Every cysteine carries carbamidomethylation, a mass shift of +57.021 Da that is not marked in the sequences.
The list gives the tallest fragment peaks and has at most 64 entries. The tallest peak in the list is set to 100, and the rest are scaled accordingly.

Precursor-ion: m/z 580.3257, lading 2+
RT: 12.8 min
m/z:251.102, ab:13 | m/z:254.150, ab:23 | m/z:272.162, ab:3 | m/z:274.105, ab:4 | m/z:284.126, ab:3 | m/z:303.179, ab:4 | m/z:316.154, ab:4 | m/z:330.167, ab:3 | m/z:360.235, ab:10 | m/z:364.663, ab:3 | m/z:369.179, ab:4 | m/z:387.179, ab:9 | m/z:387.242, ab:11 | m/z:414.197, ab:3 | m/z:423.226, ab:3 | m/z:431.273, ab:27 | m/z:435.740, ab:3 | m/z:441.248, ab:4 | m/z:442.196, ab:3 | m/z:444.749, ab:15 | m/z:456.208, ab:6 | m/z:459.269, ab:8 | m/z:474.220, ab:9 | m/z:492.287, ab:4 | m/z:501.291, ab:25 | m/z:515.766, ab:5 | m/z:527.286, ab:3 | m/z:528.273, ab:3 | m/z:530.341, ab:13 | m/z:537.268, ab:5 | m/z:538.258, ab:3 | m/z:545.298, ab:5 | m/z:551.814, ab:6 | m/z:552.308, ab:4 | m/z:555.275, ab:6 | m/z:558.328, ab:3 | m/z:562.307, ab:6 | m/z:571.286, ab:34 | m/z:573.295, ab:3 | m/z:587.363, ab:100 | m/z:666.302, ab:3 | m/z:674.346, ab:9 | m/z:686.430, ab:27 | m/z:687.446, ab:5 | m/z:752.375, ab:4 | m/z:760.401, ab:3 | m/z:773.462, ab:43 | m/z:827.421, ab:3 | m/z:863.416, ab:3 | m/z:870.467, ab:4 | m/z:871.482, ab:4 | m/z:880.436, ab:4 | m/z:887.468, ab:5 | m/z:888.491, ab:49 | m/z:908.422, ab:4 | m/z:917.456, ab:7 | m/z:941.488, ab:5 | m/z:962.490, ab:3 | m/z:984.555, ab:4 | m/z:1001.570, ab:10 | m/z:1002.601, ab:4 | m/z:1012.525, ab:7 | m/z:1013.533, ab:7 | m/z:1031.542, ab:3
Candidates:
1. GTLDSVGVAGRK (confident, 99%)
Molecular formula: C48H86N16O17
Theoretical neutral mass: 1158.6357 Da
Error: +1.0 ppm
Matched intensity: 64%
Cleavages seen: 10 of 11
Protein match: Small ribosomal subunit protein uS12 (rpsL, Q1D779)
Residues: 100-111
Taxon: Myxococcus xanthus
Observed mass: 1158.637 Da
Order not shown by the fragments: G10-R11
Peaks accounted for:
m/z 254.150: b3-H2O+
m/z 272.162: b3+
m/z 330.167: TLD internal
m/z 360.235: y3+
m/z 369.179: b4-H2O+
m/z 431.273: y4+
m/z 435.740: y9-H2O++
m/z 444.749: y9++
m/z 456.208: b5-H2O+
m/z 474.220: b5+
m/z 492.287: y10-H2O++
m/z 501.291: y10++
m/z 530.341: y5+
m/z 551.814: y11++
m/z 555.275: b6-H2O+
m/z 587.363: y6+
m/z 686.430: y7+
m/z 773.462: y8+
m/z 888.491: y9+
m/z 984.555: y10-NH3+
m/z 1001.570: y10+
m/z 1013.533: b11+

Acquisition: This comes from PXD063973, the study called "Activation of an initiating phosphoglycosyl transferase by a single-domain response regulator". The origin of the sample is Myxococcus xanthus DK 1622. For digestion, trypsin was used. Fragmentation was carried out by HCD, with Orbitrap Exploris 480 as the instrument.